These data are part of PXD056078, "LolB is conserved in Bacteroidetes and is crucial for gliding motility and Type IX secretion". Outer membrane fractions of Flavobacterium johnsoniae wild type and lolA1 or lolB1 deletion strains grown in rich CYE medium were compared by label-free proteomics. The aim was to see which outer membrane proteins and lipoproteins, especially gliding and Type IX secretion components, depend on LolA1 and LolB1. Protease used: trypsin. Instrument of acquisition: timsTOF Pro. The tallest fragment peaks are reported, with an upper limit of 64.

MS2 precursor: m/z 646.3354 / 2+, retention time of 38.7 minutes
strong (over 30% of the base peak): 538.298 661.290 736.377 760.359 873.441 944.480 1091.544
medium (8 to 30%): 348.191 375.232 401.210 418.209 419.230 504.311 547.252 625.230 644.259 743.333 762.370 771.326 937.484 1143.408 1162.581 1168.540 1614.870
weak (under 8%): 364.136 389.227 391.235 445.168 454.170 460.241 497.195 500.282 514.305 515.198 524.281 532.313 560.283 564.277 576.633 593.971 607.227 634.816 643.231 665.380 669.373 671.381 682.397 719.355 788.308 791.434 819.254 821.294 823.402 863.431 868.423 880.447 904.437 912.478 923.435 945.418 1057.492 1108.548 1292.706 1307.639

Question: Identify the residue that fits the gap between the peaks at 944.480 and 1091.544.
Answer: The interval measures 147.064 and matches phenylalanine (F), residue mass 147.068.

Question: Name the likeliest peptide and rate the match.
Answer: SIFAIVNEQDR
ID confidence: 0.99

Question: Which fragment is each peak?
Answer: 760.36 -> y6; 661.29 -> y5; 1091.54 -> y9; 944.48 -> y8; 873.44 -> y7; 419.23 -> b4; 547.25 -> y4; 348.19 -> b3; 743.33 -> y6-NH3; 644.26 -> y5-NH3; 418.21 -> y3; 532.31 -> b5; 514.31 -> b5-H2O; 391.24 -> a4

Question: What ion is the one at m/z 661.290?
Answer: m/z 661.290 represents y5, namely the last 5 residues (NEQDR), charge 1+.

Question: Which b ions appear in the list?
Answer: b3, b4 and b5.